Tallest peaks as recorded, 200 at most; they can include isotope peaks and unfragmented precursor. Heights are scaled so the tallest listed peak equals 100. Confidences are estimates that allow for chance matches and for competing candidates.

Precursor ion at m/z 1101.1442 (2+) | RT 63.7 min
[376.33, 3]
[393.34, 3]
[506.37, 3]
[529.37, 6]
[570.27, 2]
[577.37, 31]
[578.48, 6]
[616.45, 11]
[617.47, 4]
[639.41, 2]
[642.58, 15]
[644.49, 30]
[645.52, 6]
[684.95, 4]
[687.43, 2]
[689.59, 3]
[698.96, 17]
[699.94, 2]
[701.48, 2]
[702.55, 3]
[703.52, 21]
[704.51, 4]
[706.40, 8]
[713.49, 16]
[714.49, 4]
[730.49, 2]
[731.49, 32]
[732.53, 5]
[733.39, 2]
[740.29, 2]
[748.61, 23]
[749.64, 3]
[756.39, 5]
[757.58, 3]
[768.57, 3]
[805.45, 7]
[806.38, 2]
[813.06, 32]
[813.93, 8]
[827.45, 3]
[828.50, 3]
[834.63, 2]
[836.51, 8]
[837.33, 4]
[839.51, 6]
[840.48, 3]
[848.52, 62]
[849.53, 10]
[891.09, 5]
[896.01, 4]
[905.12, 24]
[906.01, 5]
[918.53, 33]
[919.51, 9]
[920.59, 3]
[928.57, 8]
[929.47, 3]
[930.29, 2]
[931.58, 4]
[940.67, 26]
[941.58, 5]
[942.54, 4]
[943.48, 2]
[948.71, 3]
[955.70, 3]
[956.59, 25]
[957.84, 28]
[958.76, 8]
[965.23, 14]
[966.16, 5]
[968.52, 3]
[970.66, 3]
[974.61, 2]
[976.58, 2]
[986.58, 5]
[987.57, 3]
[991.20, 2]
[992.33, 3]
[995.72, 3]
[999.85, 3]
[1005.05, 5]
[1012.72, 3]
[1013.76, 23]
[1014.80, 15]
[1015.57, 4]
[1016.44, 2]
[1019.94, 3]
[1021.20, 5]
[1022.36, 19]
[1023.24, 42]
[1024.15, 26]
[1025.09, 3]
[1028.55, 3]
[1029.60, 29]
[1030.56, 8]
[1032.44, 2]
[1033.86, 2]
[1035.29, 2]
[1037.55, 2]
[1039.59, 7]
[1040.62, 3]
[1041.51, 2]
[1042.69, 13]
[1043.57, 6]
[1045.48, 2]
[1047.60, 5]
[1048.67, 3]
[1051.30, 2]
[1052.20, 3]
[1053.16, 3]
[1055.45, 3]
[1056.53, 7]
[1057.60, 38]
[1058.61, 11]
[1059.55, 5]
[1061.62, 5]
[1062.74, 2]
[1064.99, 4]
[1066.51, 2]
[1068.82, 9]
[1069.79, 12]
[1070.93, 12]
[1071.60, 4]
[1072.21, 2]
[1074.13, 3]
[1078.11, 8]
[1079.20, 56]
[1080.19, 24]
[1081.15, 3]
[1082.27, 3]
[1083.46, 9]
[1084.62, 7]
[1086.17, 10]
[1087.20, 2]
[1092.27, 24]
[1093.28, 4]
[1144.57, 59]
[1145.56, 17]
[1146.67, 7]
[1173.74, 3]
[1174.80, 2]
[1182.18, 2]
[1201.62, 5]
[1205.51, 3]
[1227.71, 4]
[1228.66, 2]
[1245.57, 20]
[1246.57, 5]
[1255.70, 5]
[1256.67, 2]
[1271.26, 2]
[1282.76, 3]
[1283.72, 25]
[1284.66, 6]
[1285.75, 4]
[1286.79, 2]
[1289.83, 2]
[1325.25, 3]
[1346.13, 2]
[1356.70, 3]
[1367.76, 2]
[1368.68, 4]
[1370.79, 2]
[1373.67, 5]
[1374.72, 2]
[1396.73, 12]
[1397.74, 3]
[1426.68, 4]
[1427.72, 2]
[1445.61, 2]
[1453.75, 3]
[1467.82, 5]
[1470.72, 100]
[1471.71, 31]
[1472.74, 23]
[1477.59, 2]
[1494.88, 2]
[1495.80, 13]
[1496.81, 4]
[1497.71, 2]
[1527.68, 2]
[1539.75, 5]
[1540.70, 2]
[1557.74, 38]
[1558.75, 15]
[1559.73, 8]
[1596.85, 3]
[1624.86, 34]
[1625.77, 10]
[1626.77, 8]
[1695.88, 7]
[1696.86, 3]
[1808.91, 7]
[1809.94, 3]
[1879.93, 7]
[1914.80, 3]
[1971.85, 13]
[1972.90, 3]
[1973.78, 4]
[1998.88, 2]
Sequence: (tmt)-GK(tmt)SPQTPELVEALAFR, 99%
Molecular formula: C94[13C]8H167N23[15N]2O28
Precursor mass error: +5.3 ppm
Share of listed intensity explained: 55%
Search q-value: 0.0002
Ion assignments: 1470.72 [y13]; 848.52 [b12^2]; 1144.57 [y10]; 1057.60 [b6]; 1557.74 [y14]; 1624.86 [b11]; 918.53 [y8]; 813.06 [b11^2]; 731.49 [b3]; 1471.71 [y13 isotope]; 577.37 [y5]; 644.49 [b2]; 1029.60 [a6 or y9-18]; 940.67 [b14^2]; 1283.72 [b8]; 956.59 [b5]; 1092.27 [parent-18^2]; 905.12 [b13^2]; 748.61 [b10^2]; 703.52 [a3]; 1245.57 [y11]; 1145.56 [y10 isotope]; 698.96 [b9^2]; 713.49 [b3-18]; 642.58 [b8^2]; 1558.75 [y14 isotope]; 1495.80 [b10]; 1396.73 [b9]; 1058.61 [b6 isotope]; 616.45 [a2]; 1625.77 [b11 isotope]; 919.51 [y8 isotope]; 928.57 [a5]; 706.40 [y6]; 1039.59 [b6-18]; 1695.88 [b12]; 805.45 [y7]; 645.52 [b2 isotope]; 1284.66 [b8 isotope]; 578.48 [y5 isotope]; 1539.75 [y14-18]; 732.53 [b3 isotope]; 1373.67 [y12]; 1246.57 [y11 isotope]; 1047.60 [y9]; 1227.71 [y11-18]; 1496.81 [b10 isotope]; 1453.75 [y13-17]; 828.50 [b4]; 1397.74 [b9 isotope]; 393.34 [y3]; 1356.70 [y12-17]; 1048.67 [y9 isotope]; 1696.86 [b12 isotope]; 506.37 [y4]; 1374.72 [y12 isotope]; 806.38 [y7 isotope]

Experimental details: The material is from Mus musculus. The proteins were cleaved with trypsin. For these measurements the instrument was LTQ Orbitrap Velos and fragmentation was done by CID. Fragment masses are of low resolution, good to about 0.5 m/z.